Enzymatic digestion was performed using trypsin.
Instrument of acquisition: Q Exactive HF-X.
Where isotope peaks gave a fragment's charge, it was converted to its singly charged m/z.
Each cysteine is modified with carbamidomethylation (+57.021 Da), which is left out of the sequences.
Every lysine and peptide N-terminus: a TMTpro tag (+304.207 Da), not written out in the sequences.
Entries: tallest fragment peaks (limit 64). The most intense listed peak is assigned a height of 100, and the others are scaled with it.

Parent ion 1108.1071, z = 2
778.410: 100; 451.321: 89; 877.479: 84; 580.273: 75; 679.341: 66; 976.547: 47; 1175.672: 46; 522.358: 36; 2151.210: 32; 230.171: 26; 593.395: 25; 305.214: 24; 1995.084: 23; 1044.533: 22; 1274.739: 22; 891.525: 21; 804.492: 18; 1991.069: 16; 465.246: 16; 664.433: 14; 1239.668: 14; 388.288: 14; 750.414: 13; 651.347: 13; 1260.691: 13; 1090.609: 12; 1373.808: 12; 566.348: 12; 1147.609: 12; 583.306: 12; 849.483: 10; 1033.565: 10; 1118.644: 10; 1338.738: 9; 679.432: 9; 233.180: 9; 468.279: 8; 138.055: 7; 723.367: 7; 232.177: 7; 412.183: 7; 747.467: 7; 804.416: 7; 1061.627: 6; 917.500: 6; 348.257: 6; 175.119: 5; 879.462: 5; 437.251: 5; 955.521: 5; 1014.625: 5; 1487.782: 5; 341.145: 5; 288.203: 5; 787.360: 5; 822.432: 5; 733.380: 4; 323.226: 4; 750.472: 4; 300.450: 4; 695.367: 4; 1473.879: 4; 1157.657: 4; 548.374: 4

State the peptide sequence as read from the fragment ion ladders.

Precursor neutral mass is 2214.200 Da (m/z 1108.1071, charge state 2+).

y ladder (C-terminus first), start = water + proton (19.018):
y1 451.321: +432.303 = K(+304.21)
y2 522.358: +71.037 = A
y3 593.395: +71.037 = A
y4 664.433: +71.038 = A
y? 955.521: +291.088 = a gap that could be C(+57.02) + M
y? 1239.668: +284.147 = a gap that could be F + H, or Q + R
y? 1338.738: +99.070 = V
From the end of the y ladder to the whole peptide (MH+): 876.47 = a stretch that the mass alone does not identify

From the N-terminus, the b series, with one proton (1.007) as its origin:
b1 465.246: +464.239 = C(+57.02) with the terminal +304.21
b2 580.273: +115.027 = D
b3 679.341: +99.068 = V
b4 778.410: +99.069 = V
b5 877.479: +99.069 = V
b6 976.547: +99.068 = V
b7 1033.565: +57.018 = G
b? 1147.609: +114.044 = tentatively N, or G + G
b? 1260.691: +113.082 = L/I

Together the steps give CDVVVVG{114.044}L{291.088}AAAK, with each open stretch written as its mass. L stands for leucine or isoleucine, which have the same mass.

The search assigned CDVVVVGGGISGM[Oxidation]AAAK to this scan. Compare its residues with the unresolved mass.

GG weighs 114.043, for the gap of 114.044.
SGM[Oxidation] weighs 291.089, for the gap of 291.088.
Peptide mass: 2214.200 Da (calculated).

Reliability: high
Peak assignments: y1 +K = 451.32; y2 +A = 522.36; y3 +A = 593.40; y4 +A = 664.43; y7 +SGM[Oxidation] = 955.52; y11 = 1239.67; y12 +V = 1338.74; b1 +C = 465.25; b2 +D = 580.27; b3 +V = 679.34; b4 +V = 778.41; b5 +V = 877.48; b6 +V = 976.55; b7 +G = 1033.57; b9 +GG = 1147.61; b10 +I = 1260.69; y5-CH4SO = 747.47; y6-CH4SO = 804.49; y7-CH4SO = 891.53; y9-CH4SO = 1061.63; y10-CH4SO = 1118.64; y11-CH4SO = 1175.67; y12-CH4SO = 1274.74; y13-CH4SO = 1373.81; b13-CH4SO = 1487.78; a1 = 437.25; a3 = 651.35; a4 = 750.41; a5 = 849.48; whole tag = 305.21